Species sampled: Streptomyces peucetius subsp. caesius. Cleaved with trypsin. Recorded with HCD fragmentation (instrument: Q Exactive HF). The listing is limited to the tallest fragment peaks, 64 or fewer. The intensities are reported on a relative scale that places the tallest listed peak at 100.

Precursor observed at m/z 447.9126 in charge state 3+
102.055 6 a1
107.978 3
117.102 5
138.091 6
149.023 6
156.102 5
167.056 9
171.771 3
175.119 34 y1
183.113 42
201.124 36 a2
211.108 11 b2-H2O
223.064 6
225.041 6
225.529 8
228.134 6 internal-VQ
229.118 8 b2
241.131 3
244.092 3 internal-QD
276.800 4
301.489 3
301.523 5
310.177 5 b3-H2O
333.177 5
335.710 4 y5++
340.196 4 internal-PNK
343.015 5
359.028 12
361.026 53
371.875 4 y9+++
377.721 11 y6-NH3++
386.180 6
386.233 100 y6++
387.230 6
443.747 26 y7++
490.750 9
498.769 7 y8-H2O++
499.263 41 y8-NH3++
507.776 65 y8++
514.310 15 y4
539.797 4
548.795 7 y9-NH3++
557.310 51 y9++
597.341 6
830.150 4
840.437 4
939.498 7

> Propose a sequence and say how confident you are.
1) EVVQDTRPNKR: near certain